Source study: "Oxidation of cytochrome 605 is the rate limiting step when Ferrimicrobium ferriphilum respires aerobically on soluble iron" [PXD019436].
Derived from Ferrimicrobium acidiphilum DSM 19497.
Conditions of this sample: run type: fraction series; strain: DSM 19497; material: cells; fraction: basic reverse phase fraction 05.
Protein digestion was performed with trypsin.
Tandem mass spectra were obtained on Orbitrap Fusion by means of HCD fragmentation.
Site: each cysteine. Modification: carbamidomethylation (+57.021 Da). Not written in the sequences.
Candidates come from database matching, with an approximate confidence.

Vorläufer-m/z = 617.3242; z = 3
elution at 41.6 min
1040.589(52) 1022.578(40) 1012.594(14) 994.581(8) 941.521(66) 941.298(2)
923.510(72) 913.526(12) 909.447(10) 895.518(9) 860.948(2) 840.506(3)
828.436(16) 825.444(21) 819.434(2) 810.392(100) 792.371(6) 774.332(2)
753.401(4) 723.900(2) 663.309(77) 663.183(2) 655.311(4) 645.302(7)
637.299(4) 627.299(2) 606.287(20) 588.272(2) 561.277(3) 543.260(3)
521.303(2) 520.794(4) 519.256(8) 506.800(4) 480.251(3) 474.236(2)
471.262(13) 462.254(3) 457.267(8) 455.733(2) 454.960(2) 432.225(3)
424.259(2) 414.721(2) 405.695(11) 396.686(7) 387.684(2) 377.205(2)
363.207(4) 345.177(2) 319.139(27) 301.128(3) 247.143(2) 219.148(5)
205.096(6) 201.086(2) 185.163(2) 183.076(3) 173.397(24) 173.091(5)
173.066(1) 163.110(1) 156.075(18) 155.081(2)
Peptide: EAGFRPLGLVFGSSIYH
Match confidence: 0.99
Calculated monoisotopic mass: 1848.9523 Da; Precursor error: -0.8 ppm; Intensity explained: 73%; Bond coverage: 11 of 16; Taxon: Ferrimicrobium acidiphilum; Peptide ends: one end was not made by the enzyme
Peak identities: y1 (156.08) | a2 (173.09) | b2-H2O (183.08) | b2 (201.09) | int. GF (205.10) | int. VF-CO (219.15) | int. VF (247.14) | y2-H2O (301.13) | y2 (319.14) | int. GSSI (345.18) | b7-H2O++ (377.21) | y7-H2O++ (396.69) | y7++ (405.70) | b8++ (414.72) | y3 (432.23) | b9-H2O++ (462.25) | b9++ (471.26) | y4 (519.26) | b10++ (520.79) | b5 (561.28) | y5-H2O (588.27) | y5 (606.29) | y6-H2O (645.30) | y6 (663.31) | b7-H2O (753.40) | y7-H2O (792.37) | y15++ (825.44) | b8 (828.44) | y8 (909.45) | a9 (913.53) | b9-H2O (923.51) | b9 (941.52) | a10 (1012.59) | b10-H2O (1022.58) | b10 (1040.59)